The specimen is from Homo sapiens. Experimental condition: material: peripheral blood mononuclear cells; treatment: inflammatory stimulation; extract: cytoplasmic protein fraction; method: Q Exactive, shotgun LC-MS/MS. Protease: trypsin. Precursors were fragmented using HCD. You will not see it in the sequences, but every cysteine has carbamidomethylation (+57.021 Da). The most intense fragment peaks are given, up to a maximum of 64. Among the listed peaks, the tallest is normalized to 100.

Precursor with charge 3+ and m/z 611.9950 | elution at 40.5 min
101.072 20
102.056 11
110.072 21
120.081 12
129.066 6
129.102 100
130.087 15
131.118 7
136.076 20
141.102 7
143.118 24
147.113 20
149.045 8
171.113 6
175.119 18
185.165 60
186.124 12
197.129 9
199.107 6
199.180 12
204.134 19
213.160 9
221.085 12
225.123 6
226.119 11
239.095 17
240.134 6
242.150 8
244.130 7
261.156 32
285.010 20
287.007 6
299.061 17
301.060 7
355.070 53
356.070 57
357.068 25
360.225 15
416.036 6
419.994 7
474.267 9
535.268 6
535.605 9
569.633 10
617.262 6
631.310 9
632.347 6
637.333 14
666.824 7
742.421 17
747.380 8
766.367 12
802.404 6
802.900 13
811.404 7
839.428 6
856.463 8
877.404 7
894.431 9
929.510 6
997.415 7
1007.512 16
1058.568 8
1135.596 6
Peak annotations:
147.113 → y1 +K
204.134 → y2 +G
261.156 → y3 +G
360.225 → y4 +V
474.267 → y5 +N
637.333 → y6 +Y
766.367 → y7 +E
894.431 → y8 +Q
1007.512 → y9 +L
1135.596 → y10 +K
632.347 → y11^2 +K
747.380 → y13^2 +DD
811.404 → y14^2 +Q
213.160 → b2 +VL
129.102 → y1-18
130.087 → y1-17
186.124 → y2-18
244.130 → y3-17
877.404 → y8-17
802.404 → y14-18^2
802.900 → y14-17^2
185.165 → a2
101.072 → immonium Q
102.056 → immonium E
136.076 → immonium Y
Leading candidate: VLQDDKKLQEYNVGGK, probability 0.99
PTMs: none | Calculated mass: 1832.9632 Da | Precursor mass error: -0.0 ppm | Cleavages seen: 13 of 15 | Species: Homo sapiens | Measured neutral mass: 1832.963 Da